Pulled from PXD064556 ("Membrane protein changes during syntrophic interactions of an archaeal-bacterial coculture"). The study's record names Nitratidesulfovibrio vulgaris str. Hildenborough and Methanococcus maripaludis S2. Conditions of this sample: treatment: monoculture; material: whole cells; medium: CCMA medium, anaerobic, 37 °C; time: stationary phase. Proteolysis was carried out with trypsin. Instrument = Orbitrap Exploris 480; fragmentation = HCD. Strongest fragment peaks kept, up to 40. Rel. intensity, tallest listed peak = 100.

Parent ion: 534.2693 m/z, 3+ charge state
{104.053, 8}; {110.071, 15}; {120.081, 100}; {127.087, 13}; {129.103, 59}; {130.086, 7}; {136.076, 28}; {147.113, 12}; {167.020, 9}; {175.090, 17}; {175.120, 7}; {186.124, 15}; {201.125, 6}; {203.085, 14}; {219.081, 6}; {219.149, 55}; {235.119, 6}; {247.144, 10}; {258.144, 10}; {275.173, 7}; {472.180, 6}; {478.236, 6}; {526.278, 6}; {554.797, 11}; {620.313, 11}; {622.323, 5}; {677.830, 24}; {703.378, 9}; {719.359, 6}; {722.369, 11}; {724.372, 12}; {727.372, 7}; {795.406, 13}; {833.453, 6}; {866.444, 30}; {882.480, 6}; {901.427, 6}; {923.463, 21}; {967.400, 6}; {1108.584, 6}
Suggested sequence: FVDMGKGYWEIQK (firm, 99%)
Formula: C75H109N17O20S | Mass error: +6.6 ppm | Cleavages seen: 10 of 12 | Protein match: Isopentenyl phosphate kinase (MMP1645, Q6LWR2) | Measured neutral mass: 1599.786 Da
Matched peaks: 120.081 immonium F | 129.103 y1-H2O | 219.149 a2 | 866.444 y6 | 136.076 immonium Y | 677.830 y11^2+ | 923.463 y7 | 186.124 int(GK) | 147.113 y1 | 554.797 y9^2+ | 620.313 y10^2+ | 258.144 y2-NH3 | 247.144 b2 | 703.378 y5 | 104.053 immonium M | 130.086 y1-NH3 | 727.372 y12^2+ | 275.173 y2 | 1108.584 y9 | 526.278 y8^2+